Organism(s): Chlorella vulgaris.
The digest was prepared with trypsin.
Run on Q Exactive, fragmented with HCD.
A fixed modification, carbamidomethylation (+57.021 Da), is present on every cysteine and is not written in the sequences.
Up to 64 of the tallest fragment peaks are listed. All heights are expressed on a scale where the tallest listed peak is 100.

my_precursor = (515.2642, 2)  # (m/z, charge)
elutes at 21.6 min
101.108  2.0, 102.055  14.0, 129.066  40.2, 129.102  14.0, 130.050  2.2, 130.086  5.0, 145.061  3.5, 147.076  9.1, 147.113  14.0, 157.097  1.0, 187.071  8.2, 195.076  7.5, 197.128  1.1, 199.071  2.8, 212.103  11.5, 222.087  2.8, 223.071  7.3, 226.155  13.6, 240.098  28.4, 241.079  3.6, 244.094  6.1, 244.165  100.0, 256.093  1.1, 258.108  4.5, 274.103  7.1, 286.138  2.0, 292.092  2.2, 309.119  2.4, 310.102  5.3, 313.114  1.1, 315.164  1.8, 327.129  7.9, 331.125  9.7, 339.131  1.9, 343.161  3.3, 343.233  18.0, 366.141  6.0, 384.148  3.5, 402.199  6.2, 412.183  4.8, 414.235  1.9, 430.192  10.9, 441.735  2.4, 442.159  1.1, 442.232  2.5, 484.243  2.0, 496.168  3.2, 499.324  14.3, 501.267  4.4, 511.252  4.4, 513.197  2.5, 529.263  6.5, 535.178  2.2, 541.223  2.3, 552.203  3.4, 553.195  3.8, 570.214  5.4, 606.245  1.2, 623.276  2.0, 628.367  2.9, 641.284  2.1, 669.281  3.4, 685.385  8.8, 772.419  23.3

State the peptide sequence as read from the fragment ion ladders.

Neutral precursor mass: 1028.514 Da, from m/z 515.2642 at charge 2+.

y series, C-terminal residue first, counted from water plus a proton (19.018):
y1 147.113: +128.095 = K
y2 244.165: +97.052 = P
y3 343.233: +99.068 = V
y? 499.324: +156.091 = a gap that may be R, or G + V (this step gives no order)
y? 628.367: +129.043 = E
y? 685.385: +57.018 = G
y? 772.419: +87.034 = S
MH+ minus the last y ion: 257.10 = a gap that may be A + W, or C(+57.02) + P, or E + Q (this step gives no order)

Partial sequence: [257.10 Da]SGE[156.091 Da]VPK.

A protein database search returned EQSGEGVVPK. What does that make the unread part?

The gap of 257.10 is EQ, calculated 257.101.
The gap of 156.091 is GV, calculated 156.090.
The whole peptide comes to 1028.514 Da, against 1028.514 measured.

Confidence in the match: high
Marked peaks: y2 = 244.165, b2-H2O = 240.098, y8 = 772.419, y3 = 343.233, y5 = 499.324, y1 = 147.113, y1-H2O = 129.102, a1 = 102.055, y2-H2O = 226.155, internal SGEG = 331.125, y7 = 685.385, internal GE = 187.071, b3-H2O = 327.129, internal SGE = 274.103, internal GEG = 244.094, b6-H2O = 570.214, y1-NH3 = 130.086, b2 = 258.108, b2-NH3 = 241.079, b4-H2O = 384.148, internal SG = 145.061, b7-H2O = 669.281, internal GEGV = 343.161, y6 = 628.367, y9-NH3++ = 442.232, b5-H2O = 513.197, y9-H2O++ = 441.735, internal EGV = 286.138, K immonium = 101.108, internal VP = 197.128, internal SGE-H2O = 256.093, internal GV = 157.097